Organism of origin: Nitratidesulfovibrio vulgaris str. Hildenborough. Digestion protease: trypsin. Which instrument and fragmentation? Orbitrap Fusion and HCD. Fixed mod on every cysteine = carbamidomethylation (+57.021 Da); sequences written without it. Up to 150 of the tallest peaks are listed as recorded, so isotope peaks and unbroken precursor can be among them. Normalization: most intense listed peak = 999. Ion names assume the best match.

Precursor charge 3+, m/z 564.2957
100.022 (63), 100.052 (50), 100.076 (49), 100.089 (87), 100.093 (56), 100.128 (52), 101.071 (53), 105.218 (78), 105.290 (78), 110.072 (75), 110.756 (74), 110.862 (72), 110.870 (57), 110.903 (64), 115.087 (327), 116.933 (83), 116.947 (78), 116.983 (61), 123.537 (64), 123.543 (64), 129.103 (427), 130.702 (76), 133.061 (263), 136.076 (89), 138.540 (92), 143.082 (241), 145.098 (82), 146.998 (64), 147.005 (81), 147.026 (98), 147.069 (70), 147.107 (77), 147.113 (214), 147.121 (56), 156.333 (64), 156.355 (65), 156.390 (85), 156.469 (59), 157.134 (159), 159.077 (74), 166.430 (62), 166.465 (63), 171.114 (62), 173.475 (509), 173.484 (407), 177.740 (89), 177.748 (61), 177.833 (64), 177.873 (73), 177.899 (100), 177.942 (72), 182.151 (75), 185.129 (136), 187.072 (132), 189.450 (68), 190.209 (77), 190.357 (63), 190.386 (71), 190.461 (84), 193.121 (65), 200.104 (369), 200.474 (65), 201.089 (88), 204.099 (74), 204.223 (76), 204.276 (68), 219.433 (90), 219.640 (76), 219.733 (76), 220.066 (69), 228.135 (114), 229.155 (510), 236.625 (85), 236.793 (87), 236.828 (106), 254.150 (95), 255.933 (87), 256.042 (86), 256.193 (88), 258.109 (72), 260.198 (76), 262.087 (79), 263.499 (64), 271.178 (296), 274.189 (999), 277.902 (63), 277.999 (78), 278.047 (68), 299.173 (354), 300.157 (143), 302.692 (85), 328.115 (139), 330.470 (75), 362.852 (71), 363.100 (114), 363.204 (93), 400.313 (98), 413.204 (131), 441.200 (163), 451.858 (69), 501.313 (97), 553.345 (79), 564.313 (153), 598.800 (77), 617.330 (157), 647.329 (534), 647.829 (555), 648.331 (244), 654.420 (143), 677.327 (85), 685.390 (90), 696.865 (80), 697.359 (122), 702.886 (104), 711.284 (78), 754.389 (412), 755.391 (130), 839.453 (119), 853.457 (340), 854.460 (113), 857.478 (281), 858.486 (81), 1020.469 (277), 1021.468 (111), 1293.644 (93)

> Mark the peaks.
mz,ion
274.19,y_2
617.33,y_5
754.39,y_6
853.46,y_7
598.80,y_10++
1293.64,y_11
647.33,y_11++
696.87,y_12++
143.08,b_2
200.10,b_3
299.17,b_4
115.09,a_2
271.18,a_4
228.14,internal-AGV
328.12,internal-PDD
441.20,internal-PDDI
677.33,internal-PDDIVH
110.07,immonium H
647.83,y_11++ M+1
648.33,y_11++ M+2
755.39,y_6 M+1
854.46,y_7 M+1

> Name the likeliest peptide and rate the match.
AAGVVPDDIVHLDDVR (confidence 0.99)